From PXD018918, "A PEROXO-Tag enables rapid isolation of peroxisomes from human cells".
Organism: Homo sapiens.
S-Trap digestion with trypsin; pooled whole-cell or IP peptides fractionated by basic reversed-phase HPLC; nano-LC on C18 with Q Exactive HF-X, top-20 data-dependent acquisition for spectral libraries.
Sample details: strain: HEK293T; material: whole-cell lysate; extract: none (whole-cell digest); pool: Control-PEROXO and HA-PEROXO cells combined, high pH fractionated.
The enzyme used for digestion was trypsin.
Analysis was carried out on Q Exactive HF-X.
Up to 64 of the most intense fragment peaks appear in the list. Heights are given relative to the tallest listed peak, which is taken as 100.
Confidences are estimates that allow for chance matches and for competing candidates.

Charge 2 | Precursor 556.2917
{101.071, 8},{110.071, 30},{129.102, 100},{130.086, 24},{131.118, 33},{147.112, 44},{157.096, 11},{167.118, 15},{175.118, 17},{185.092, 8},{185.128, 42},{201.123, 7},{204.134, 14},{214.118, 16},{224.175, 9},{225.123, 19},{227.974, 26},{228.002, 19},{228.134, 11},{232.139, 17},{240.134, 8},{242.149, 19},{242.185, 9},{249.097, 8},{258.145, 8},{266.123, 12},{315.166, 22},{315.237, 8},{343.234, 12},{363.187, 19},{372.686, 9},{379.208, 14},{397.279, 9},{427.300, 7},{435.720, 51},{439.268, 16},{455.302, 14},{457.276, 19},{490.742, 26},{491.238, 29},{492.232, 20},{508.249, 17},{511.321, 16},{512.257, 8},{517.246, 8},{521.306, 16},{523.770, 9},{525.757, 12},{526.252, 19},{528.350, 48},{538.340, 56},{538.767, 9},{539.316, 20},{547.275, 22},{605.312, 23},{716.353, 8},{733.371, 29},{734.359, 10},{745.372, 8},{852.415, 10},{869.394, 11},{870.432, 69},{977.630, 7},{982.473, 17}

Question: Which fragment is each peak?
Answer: 147.11: y1 | 363.19: y3 | 492.23: y4 | 605.31: y5 | 733.37: y6 | 870.43: y7 | 435.72: y7 2+ | 242.15: b2 | 379.21: b3 | 129.10: y1-H2O | 130.09: y1-NH3 | 258.15: y2-H2O | 852.42: y7-H2O | 490.74: y8-H2O 2+ | 491.24: y8-NH3 2+ | 225.12: b2-NH3 | 508.25: int. HQLE | 101.07: immonium Q | 110.07: immonium H

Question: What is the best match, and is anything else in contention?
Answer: IQHQLESEK (confidence 0.99)

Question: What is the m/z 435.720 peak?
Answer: The m/z 435.720 peak is y7 2+, meaning the last 7 residues (HQLESEK), charge 2+.